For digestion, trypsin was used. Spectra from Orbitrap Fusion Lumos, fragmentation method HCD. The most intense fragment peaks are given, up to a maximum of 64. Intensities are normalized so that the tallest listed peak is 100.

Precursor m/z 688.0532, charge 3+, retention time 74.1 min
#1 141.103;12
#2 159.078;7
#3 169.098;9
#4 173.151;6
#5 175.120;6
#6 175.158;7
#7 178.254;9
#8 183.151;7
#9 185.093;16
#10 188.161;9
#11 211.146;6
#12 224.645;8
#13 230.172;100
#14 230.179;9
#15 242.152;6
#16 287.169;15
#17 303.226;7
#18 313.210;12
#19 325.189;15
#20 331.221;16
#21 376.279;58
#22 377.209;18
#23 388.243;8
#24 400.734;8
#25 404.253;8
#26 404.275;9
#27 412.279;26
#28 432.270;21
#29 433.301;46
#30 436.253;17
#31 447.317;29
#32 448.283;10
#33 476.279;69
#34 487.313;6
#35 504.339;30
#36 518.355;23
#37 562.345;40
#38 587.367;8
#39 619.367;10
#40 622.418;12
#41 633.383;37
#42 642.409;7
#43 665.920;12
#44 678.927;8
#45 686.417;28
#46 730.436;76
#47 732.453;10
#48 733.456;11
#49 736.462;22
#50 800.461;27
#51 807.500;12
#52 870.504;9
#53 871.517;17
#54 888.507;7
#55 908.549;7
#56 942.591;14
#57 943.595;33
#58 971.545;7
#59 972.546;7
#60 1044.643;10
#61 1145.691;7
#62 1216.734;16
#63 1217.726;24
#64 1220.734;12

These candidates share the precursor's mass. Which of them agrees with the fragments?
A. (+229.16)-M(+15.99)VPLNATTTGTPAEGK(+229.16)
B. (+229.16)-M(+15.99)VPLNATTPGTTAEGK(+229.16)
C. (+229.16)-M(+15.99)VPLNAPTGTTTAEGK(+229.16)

A: (+229.16)-M(+15.99)VPLNATTTGTPAEGK(+229.16).

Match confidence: firm, 99%
Assignments: 376.279 y1; 433.301 y2; 562.345 y3; 633.383 y4; 730.436 y5; 888.507 y7; 377.209 b1; 476.279 b2; 686.417 b4; 800.461 b5; 972.546 b7; 870.504 y7-H2O; 971.545 y8-H2O; 412.279 b2-CH4SO; 622.418 b4-CH4SO; 736.462 b5-CH4SO; 807.500 b6-CH4SO; 908.549 b7-CH4SO; 448.283 a2; 325.189 int. PLN; 230.172 intact tag